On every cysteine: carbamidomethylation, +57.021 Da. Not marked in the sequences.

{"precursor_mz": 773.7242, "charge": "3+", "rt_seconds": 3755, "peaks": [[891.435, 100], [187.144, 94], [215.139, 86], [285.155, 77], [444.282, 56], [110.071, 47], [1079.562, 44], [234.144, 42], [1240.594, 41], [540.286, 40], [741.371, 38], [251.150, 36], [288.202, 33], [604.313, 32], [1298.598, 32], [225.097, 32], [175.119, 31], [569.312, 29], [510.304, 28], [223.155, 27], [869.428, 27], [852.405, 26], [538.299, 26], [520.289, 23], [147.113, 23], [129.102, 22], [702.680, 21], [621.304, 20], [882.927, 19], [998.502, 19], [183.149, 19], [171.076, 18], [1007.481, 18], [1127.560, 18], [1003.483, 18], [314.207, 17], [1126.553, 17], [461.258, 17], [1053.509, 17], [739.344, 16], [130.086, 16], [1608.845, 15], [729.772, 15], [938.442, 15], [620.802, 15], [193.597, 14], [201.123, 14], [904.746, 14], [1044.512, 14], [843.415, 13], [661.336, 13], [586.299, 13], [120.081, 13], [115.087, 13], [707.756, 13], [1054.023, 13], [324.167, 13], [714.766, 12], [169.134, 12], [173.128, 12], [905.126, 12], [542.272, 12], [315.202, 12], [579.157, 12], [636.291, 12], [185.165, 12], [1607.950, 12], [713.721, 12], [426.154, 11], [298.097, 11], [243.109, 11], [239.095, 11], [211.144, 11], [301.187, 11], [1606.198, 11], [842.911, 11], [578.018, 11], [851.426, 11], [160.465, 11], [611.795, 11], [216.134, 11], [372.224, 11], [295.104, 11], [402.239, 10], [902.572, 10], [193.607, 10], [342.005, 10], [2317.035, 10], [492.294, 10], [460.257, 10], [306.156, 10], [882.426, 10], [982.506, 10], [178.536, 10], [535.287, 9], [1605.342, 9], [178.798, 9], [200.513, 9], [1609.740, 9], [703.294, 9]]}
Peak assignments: 110.071: immonium H | 120.081: immonium F | 129.102: y1-18 | 130.086: y1-17 | 147.113: y1 | 173.128: int(LS-28) | 183.149: int(PI-28) | 187.144: a2 | 201.123: int(LS) | 211.144: int(PI) | 215.139: b2 | 216.134: y2-18 | 225.097: int(SH) | 234.144: y2 | 243.109: int(QN) | 298.097: int(HC) | 306.156: int(VSH-18) | 314.207: b3 | 324.167: int(VSH) | 426.154: int(QHC) | 444.282: y4 | 510.304: a5 | 520.289: b5-18 | 538.299: b5 | 540.286: y9^2 | 586.299: y5-18 | 604.313: y5 | 611.795: b11-18^2 | 620.802: b11^2 | 621.304: b11^2 M+1 | 636.291: int(PIQHC) | 661.336: y11^2 | 741.371: y6 | 842.911: y14^2 | 843.415: y14^2 M+1 | 851.426: y7-18 | 852.405: y7-17 | 869.428: y7 | 882.426: y15-18^2 | 882.927: y15-17^2 | 891.435: y15^2 | 938.442: b16^2 | 982.506: y8 | 998.502: b9 | 1003.483: y17^2 | 1079.562: y9 | 1126.553: b10 | 1127.560: b10 M+1 | 1240.594: b11
Candidate peptides:
#1 TLVSHPTFDQNPIQHCPLSK, probability 99%
PTMs: only the fixed ones
Formula: C102H159N29O31S
Calculated monoisotopic mass: 2318.1478 Da
Error: +1.3 ppm
Backbone bonds with an ion: 14 of 19
Protein: Trna-guanine transglycosylase (A0A0F7SR05)
Location: 524-543
Species: Phaffia rhodozyma
Neutral mass: 2318.151 Da
Order taken from the database: T1-L2, S4-H5, T7-D9, P17-L18

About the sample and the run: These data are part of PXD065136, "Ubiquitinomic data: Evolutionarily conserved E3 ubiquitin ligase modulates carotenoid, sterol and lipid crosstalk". This one is from Phaffia rhodozyma. Recorded for this sample: strain: CBS 6938; genotype: wild type; material: cells; time: 12 h culture; extract: K-ε-GG ubiquitin remnant peptide enrichment. The protease here was trypsin. How were the spectra acquired? On Q Exactive HF-X, using HCD.